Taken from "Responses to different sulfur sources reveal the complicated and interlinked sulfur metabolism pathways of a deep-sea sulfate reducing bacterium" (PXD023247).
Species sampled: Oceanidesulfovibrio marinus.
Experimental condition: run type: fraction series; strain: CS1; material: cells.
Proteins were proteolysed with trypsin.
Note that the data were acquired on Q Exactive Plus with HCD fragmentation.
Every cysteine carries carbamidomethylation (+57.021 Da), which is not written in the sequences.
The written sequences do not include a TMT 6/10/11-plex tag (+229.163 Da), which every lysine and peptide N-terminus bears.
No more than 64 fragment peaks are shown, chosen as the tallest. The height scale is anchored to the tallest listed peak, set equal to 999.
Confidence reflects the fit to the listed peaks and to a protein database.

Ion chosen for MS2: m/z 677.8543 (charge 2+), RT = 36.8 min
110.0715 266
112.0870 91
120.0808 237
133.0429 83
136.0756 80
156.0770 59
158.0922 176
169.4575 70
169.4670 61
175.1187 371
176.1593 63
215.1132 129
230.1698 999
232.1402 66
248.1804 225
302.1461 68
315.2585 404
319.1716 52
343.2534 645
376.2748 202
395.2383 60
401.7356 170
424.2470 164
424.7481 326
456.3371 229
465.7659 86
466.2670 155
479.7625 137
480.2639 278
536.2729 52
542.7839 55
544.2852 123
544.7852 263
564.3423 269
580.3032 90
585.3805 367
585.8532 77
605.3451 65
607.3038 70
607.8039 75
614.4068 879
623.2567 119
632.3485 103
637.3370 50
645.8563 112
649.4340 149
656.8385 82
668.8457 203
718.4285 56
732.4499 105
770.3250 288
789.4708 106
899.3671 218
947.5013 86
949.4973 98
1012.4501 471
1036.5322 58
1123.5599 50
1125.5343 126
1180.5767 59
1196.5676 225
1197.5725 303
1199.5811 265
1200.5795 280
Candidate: ILEFGCSSGR [confident, 99%]
Elemental formula: C55[13C]4H96N15[15N]O18S; Explained intensity: 48%; Bonds covered: 9 of 9; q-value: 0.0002
Identified fragments:
110.0715 266 ?
112.0870 91 imm. R-NH3
120.0808 237 imm. F
133.0429 83 imm. C(cam)
136.0756 80 ?
156.0770 59 ?
158.0922 176 y1-NH3+
169.4575 70 ?
169.4670 61 ?
175.1187 371 y1+
176.1593 63 ?
215.1132 129 y2-NH3+
230.1698 999 tag ion
232.1402 66 y2+
248.1804 225 ?
302.1461 68 y3-NH3+
315.2585 404 a1+
319.1716 52 y3+
343.2534 645 b1+
376.2748 202 ?
395.2383 60 ?
401.7356 170 ?
424.2470 164 ?
424.7481 326 ?
456.3371 229 b2+
465.7659 86 ?
466.2670 155 ?
479.7625 137 ?
480.2639 278 ?
536.2729 52 ?
542.7839 55 ?
544.2852 123 ?
544.7852 263 ?
564.3423 269 ?
580.3032 90 ?
585.3805 367 b3+
585.8532 77 ?
605.3451 65 ?
607.3038 70 ?
607.8039 75 ?
614.4068 879 ?
623.2567 119 y6+
632.3485 103 ?
637.3370 50 ?
645.8563 112 ?
649.4340 149 ?
656.8385 82 ?
668.8457 203 parent-H2O++
718.4285 56 ?
732.4499 105 b4+
770.3250 288 y7+
789.4708 106 b5+
899.3671 218 y8+
947.5013 86 ?
949.4973 98 b6+
1012.4501 471 y9+
1036.5322 58 b7+
1123.5599 50 b8+
1125.5343 126 ?
1180.5767 59 b9+
1196.5676 225 ?
1197.5725 303 ?
1199.5811 265 ?
1200.5795 280 ?